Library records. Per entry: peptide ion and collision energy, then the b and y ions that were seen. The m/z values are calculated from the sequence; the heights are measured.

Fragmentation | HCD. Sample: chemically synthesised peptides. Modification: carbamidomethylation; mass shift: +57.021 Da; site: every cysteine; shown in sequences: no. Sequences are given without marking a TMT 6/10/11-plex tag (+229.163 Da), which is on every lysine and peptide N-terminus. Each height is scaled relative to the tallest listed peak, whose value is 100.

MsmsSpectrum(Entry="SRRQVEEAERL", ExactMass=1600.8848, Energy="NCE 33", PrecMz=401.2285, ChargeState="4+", mz=[132.102,210.473,237.155,244.645,253.159,286.182,288.203,315.206,317.202,329.196,372.210,379.235,395.889,417.246,428.769,429.237,438.904,488.283,490.937,493.291,557.812,565.302,593.331,617.325,657.852,746.368,845.436,973.495], i=[11,18,7,5,25,11,44,25,4,72,82,4,33,75,4,2,65,100,5,9,19,5,11,51,11,16,7,4], ion=["y(1)","b(3)(3+)","b(2)(2+)","y(4)(2+)","b(4)(3+)","b(5)(3+)","y(2)","b(3)(2+)","b(1)","b(6)(3+)","b(7)(3+)","b(4)(2+)","b(8)(3+)","y(3)","b(5)(2+)","y(10)(3+)","b(9)(3+)","y(4)","b(10)(3+)","b(6)(2+)","b(7)(2+)","y(9)(2+)","b(8)(2+)","y(5)","b(9)(2+)","y(6)","y(7)","y(8)"])

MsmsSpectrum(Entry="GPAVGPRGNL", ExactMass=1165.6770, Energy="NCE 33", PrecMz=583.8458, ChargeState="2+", mz=[246.145,287.192,303.166,384.244,432.766,440.754,455.282,461.277,518.298,554.350,611.371,613.342,712.410,783.447,880.500], i=[7,70,6,7,79,5,47,10,50,100,60,33,12,9,57], ion=["y(2)","b(1)","y(3)","b(2)","b(7)(2+)","y(9)(2+)","b(3)","b(8)(2+)","b(9)(2+)","b(4)","b(5)","y(6)","y(7)","y(8)","y(9)"])

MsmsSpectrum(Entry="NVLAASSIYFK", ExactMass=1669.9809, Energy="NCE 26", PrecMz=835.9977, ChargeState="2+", mz=[376.276,443.282,523.344,556.366,627.403,686.407,698.440,973.556,1044.593,1115.630,1228.714], i=[50,100,50,100,100,50,100,50,100,100,100], ion=["y(1)","b(2)","y(2)","b(3)","b(4)","y(3)","b(5)","y(6)","y(7)","y(8)","y(9)"])

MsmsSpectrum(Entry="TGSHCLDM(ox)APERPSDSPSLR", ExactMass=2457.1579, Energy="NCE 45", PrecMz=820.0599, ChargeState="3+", mz=[175.119,288.203,306.669,331.218,386.684,388.239,472.288,475.271,500.740,507.770,559.320,612.330,620.818,656.336,761.379,772.361,858.432,885.445,1000.472,1064.481], i=[81,7,15,8,18,16,15,32,20,5,100,37,6,11,7,12,44,7,23,5], ion=["y(1)","y(2)","b(4)(2+)","b(1)","b(5)(2+)","b(2)","y(4)","b(3)","b(7)(2+)","y(9)(2+)","y(5)","b(4)","y(11)(2+)","y(12)(2+)","y(7)","b(5)","y(8)","b(6)","b(7)","y(19)(2+)"])